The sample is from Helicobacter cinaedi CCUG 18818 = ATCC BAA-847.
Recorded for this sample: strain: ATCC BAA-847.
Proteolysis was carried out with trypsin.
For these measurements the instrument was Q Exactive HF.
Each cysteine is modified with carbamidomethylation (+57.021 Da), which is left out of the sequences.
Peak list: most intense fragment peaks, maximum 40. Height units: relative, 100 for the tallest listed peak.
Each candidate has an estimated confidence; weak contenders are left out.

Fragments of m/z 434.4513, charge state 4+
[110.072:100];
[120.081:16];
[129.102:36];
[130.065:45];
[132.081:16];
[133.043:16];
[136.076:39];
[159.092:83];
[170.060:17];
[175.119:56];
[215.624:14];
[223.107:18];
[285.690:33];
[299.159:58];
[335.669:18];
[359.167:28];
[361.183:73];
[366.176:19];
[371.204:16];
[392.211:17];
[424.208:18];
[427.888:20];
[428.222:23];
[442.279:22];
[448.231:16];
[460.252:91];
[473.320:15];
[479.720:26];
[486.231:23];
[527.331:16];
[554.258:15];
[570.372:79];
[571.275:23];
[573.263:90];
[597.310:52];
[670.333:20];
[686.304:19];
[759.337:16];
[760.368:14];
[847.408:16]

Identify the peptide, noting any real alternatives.
SDRVDWESYHVGER
Est. probability: 0.99

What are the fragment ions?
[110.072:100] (H immonium);
[120.081:16] (unknown);
[129.102:36] (unknown);
[130.065:45] (unknown);
[132.081:16] (unknown);
[133.043:16] (unknown);
[136.076:39] (Y immonium);
[159.092:83] (W immonium);
[170.060:17] (unknown);
[175.119:56] (y1);
[215.624:14] (unknown);
[223.107:18] (unknown);
[285.690:33] (unknown);
[299.159:58] (y5²⁺);
[335.669:18] (unknown);
[359.167:28] (b3);
[361.183:73] (y3);
[366.176:19] (unknown);
[371.204:16] (internal DRV);
[392.211:17] (unknown);
[424.208:18] (y7²⁺);
[427.888:20] (unknown);
[428.222:23] (unknown);
[442.279:22] (unknown);
[448.231:16] (unknown);
[460.252:91] (y4);
[473.320:15] (unknown);
[479.720:26] (y8-H2O²⁺);
[486.231:23] (internal DRVD);
[527.331:16] (unknown);
[554.258:15] (unknown);
[570.372:79] (unknown);
[571.275:23] (unknown);
[573.263:90] (b5);
[597.310:52] (y5);
[670.333:20] (unknown);
[686.304:19] (unknown);
[759.337:16] (b6);
[760.368:14] (y6);
[847.408:16] (y7)

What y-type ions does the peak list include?
y1, y3, y4, y5, y6 and y7.

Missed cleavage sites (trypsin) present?
After R3; 1 in total.